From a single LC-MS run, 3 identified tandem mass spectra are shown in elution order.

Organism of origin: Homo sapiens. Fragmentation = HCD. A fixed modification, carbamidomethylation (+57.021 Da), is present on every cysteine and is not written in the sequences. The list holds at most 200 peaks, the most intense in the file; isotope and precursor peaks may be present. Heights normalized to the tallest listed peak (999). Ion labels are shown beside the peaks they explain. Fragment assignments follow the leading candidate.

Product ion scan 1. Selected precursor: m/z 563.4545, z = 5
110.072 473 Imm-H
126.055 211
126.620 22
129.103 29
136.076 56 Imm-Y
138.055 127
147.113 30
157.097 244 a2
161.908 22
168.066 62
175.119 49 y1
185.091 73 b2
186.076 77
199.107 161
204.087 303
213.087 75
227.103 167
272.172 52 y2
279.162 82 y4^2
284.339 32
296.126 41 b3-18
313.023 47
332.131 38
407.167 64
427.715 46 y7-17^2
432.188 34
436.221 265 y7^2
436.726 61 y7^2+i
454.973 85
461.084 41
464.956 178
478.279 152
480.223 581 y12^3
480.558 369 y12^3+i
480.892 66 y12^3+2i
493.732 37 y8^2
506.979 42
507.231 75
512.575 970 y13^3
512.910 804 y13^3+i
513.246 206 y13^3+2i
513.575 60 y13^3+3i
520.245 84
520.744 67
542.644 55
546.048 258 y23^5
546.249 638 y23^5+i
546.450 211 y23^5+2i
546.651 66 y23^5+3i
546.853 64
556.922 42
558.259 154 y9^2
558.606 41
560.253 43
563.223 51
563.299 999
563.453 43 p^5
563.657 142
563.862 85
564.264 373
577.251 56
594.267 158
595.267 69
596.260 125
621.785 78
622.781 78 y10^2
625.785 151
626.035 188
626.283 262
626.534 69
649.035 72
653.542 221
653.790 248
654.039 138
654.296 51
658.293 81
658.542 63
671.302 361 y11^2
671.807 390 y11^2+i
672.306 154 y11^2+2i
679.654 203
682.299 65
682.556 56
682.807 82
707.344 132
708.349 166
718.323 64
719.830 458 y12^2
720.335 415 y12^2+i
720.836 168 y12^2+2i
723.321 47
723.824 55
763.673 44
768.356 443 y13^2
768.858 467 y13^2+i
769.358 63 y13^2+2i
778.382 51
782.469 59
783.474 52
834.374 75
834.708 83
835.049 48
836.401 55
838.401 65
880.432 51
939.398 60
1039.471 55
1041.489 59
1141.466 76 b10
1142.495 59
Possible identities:
1. SPEPDHDSLYHPPPEEDQGEERPR, 0.99
Modifications: none
Chemical formula: C119H173N35O45
Calculated monoisotopic mass: 2812.2325 Da
Taxon: Homo sapiens

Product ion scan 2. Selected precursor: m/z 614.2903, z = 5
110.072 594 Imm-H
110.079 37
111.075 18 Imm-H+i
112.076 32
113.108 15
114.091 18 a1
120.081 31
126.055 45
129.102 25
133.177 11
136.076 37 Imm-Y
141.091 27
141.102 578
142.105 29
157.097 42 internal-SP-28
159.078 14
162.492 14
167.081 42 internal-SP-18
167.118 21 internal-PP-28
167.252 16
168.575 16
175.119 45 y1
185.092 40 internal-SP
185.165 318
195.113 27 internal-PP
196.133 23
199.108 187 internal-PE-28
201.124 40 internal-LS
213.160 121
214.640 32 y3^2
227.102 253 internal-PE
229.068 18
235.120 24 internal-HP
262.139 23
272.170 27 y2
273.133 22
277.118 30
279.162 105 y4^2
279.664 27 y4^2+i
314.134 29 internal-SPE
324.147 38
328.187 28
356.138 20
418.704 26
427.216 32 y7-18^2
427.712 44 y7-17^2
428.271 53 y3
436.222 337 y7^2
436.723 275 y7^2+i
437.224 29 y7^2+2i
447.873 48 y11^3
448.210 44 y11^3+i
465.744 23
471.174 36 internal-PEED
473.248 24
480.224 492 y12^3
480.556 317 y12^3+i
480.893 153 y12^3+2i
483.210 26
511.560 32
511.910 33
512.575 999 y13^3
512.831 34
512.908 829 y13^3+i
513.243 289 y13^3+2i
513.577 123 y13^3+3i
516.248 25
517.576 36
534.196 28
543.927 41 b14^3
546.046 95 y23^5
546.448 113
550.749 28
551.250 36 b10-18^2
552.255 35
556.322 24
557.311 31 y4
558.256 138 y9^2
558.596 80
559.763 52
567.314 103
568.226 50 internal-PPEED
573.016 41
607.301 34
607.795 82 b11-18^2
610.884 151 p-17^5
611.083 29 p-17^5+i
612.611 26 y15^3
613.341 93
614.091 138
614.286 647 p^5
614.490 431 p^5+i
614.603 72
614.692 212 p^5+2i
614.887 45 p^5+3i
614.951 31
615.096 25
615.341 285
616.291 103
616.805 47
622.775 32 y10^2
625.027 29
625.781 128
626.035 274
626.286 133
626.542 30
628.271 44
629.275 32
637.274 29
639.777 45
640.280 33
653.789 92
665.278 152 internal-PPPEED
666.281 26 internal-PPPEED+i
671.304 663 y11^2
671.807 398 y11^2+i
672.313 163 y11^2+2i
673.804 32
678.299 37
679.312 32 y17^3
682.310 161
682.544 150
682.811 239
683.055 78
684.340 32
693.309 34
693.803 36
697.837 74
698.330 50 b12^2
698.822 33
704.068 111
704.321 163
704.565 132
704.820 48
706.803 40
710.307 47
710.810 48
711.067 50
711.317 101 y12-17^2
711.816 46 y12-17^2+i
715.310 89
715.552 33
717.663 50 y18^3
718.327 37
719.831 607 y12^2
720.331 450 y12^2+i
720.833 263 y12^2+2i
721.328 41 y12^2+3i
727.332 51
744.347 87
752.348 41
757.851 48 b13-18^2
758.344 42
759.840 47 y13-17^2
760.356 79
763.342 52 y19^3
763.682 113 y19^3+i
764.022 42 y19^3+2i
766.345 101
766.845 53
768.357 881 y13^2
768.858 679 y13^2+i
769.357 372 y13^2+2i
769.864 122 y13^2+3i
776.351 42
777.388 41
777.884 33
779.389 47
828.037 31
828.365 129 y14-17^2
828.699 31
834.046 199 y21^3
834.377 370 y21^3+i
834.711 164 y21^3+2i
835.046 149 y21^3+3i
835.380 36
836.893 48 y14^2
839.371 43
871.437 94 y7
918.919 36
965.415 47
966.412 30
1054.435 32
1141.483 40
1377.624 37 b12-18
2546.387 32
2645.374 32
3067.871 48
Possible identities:
1. (+42.01)-VLSPEPDHDSLYHPPPEEDQGEERPR, 0.99
Modifications: acetylation on the N-terminus
Chemical formula: C132H195N37O48
Calculated monoisotopic mass: 3066.3955 Da
Taxon: Homo sapiens

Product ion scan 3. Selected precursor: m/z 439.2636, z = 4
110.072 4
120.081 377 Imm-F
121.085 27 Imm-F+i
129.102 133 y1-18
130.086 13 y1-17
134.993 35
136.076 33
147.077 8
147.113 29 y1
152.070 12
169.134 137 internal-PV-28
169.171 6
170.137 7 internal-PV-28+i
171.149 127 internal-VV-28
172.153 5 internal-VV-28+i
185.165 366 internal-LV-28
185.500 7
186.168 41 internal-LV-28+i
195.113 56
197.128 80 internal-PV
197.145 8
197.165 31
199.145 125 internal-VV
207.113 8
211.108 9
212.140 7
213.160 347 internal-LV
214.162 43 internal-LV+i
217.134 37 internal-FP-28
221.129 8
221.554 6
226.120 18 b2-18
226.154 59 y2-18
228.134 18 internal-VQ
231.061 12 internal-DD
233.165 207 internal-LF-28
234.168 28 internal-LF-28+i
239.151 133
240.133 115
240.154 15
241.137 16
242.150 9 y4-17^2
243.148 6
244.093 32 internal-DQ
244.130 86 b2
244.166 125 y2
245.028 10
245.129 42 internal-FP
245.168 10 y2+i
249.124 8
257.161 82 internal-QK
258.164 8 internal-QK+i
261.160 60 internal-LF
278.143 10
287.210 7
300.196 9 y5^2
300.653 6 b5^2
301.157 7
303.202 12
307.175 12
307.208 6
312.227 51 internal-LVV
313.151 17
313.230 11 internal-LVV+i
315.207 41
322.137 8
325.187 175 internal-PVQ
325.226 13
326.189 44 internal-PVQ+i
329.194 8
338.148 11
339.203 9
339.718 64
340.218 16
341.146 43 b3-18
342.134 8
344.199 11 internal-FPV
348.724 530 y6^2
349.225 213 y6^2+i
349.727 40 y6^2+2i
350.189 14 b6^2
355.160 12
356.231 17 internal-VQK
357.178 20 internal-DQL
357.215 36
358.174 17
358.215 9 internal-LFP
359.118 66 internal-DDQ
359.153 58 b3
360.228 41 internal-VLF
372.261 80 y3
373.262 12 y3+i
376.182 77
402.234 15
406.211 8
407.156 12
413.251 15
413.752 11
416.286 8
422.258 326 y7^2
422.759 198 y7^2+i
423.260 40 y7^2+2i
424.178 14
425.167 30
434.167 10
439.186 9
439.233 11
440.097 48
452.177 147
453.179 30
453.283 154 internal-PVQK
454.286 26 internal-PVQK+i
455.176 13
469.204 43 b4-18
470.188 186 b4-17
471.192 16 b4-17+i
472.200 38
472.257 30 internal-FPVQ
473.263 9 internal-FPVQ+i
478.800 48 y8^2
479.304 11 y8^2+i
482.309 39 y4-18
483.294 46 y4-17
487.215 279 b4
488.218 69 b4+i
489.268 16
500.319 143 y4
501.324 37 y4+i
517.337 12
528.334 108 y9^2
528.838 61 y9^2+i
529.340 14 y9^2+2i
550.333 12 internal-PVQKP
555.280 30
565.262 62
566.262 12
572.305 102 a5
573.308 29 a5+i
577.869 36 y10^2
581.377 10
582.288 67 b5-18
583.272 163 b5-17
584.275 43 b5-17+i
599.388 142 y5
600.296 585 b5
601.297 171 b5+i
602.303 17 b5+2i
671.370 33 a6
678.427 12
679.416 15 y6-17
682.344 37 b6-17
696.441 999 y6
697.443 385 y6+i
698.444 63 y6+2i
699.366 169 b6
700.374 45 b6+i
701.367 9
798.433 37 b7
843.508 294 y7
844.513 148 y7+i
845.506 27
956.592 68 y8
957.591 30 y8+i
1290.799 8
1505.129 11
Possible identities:
1. KDDQLVVLFPVQKPK, 0.99
Modifications: none
Chemical formula: C82H136N20O22
Calculated monoisotopic mass: 1753.0138 Da
Taxon: Homo sapiens